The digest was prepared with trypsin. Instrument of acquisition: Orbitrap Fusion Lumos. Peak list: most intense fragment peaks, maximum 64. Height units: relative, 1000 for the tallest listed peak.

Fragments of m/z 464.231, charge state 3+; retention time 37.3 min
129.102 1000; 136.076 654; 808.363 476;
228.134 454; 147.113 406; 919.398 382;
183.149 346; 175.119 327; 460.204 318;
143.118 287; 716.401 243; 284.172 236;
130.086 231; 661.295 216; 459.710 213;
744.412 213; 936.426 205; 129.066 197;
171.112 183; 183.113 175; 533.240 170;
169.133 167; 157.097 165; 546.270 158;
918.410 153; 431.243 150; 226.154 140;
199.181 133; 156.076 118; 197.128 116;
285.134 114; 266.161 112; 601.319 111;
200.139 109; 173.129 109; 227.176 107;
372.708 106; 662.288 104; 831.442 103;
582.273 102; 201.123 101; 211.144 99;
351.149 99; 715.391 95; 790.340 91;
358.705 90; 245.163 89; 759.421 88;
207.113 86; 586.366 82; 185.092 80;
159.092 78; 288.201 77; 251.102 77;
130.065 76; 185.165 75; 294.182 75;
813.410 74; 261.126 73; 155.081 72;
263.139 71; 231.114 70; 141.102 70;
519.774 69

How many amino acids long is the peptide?
Residues: 13.

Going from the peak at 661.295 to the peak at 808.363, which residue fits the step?
The difference is 147.068, which corresponds to phenylalanine (F), residue mass 147.068.

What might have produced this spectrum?
GAVAGVQFDDFHK 99%

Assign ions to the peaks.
{"b2": 129.066, "y1-H2O": 129.102, "y1-NH3": 130.086, "y1": 147.113, "a3": 200.139, "b3": 228.134, "y2-H2O": 266.161, "y2": 284.172, "y3": 431.243, "y7-H2O++": 459.710, "y7-NH3++": 460.204, "y4": 546.270, "y10++": 582.273, "y5": 661.295, "y6-H2O": 790.340, "y6": 808.363, "y7-H2O": 918.410, "y7-NH3": 919.398, "y7": 936.426}

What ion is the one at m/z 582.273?
That's y10++ at m/z 582.273, in other words the last 10 residues (AGVQFDDFHK), charge 2+.

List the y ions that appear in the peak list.
y1, y2, y3, y4, y5, y6, y7 and y10.

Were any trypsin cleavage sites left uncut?
Count: 0.

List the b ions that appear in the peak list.
b2 and b3.